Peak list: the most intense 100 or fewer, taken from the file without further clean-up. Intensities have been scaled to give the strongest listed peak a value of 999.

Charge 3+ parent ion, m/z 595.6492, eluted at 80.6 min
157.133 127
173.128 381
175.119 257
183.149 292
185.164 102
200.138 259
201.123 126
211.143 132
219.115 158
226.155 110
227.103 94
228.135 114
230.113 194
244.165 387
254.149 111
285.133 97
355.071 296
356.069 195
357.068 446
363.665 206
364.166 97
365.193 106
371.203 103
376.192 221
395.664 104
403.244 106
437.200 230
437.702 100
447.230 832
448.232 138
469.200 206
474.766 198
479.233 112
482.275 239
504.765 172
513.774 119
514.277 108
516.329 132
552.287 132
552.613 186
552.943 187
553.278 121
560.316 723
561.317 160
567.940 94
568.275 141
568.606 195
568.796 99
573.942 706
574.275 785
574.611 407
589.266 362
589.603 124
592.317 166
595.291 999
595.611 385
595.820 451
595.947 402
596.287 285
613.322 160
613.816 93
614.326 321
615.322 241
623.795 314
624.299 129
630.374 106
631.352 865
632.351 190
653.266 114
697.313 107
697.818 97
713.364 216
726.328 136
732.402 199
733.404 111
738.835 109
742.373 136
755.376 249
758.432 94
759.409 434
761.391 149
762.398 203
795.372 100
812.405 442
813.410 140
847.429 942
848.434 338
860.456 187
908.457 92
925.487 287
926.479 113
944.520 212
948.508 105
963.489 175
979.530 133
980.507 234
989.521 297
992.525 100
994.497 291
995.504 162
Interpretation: NLHNLYGLTQAIASNR (99%)
Mods: none
Precursor error: -4.0 ppm
Cleavages seen: 13 of 15
Measured neutral mass: 1783.926 Da
Peptide ends: one end was not made by the enzyme
Residues the ladder does not order: N1-L2, S14-N15
Annotation:
175.119,y1
376.192,y3
447.230,y4
560.316,y5
631.352,y6
759.409,y7
860.456,y8
228.135,b2
365.193,b3
479.233,b4
592.317,b5
755.376,b6
812.405,b7
925.487,b8
513.774,b9²⁺
613.322,b11²⁺
614.326,y6-NH3
742.373,y7-NH3
371.203,y7-H2O²⁺
795.372,b7-NH3
908.457,b8-NH3
504.765,b9-H2O²⁺
568.796,b10-H2O²⁺
200.138,a2
448.232,y4 13C
514.277,b9²⁺ 13C
561.317,y5 13C
632.351,y6 13C
813.410,b7 13C

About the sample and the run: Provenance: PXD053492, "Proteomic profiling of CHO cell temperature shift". Species: Cricetulus griseus. Sample details: strain: CHO-K1 (monoclonal antibody producing); material: cells; medium: SFM-II; treatment: temperature shift to 31 °C. Protein digestion was performed with trypsin. Fragmentation by HCD; spectra measured on Orbitrap Eclipse.